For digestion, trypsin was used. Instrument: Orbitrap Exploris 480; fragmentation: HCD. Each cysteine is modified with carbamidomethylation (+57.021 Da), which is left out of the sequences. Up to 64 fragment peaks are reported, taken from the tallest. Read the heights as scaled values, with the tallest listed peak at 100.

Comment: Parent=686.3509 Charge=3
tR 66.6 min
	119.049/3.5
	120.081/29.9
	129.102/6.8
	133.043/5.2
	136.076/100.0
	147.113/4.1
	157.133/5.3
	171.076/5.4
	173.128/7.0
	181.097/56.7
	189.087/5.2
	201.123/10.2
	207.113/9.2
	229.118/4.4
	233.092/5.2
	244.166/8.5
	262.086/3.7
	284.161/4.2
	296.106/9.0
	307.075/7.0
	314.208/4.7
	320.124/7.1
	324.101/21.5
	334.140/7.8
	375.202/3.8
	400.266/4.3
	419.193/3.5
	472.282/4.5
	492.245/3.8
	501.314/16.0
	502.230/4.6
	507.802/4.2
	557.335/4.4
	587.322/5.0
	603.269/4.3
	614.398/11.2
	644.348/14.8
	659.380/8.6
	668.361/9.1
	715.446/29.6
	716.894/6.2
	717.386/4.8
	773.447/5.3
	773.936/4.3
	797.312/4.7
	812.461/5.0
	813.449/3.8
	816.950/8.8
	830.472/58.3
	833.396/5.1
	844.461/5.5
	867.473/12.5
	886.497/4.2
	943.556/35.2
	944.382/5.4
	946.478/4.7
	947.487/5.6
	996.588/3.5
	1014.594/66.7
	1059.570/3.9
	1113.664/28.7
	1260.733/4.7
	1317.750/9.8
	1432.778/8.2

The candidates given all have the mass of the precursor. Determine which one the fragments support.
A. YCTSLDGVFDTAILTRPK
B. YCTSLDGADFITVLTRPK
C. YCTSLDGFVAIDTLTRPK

Final answer: C, YCTSLDGFVAIDTLTRPK. Matched b and y ion counts: 18 for A, 16 for B and 24 for C.

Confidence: 0.99
Marked peaks: 147.113 -> y1, 244.166 -> y2, 400.266 -> y3, 501.314 -> y4, 614.398 -> y5, 715.446 -> y6, 830.472 -> y7, 943.556 -> y8, 472.282 -> y8++, 1014.594 -> y9, 507.802 -> y9++, 1113.664 -> y10, 557.335 -> y10++, 1260.733 -> y11, 1317.750 -> y12, 659.380 -> y12++, 1432.778 -> y13, 716.894 -> y13++, 816.950 -> y15++, 867.473 -> y16++, 947.487 -> y17++, 324.101 -> b2, 797.312 -> b7, 944.382 -> b8, 129.102 -> y1-H2O, 812.461 -> y7-H2O, 813.449 -> y7-NH3, 996.588 -> y9-H2O, 296.106 -> a2, 171.076 -> internal TS-H2O, 189.087 -> internal TS, 229.118 -> internal LD, 262.086 -> internal CT, 320.124 -> internal DGF, 375.202 -> internal GFVA, 419.193 -> internal DGFV, 120.081 -> imm. F, 133.043 -> imm. C(cam), 136.076 -> imm. Y
Probably co-isolated: SLLLLSDNADALK (2+, m/z 686.89): 201.123 -> b2, 314.208 -> b3, 833.396 -> y8, 946.478 -> y9, 1059.570 -> y10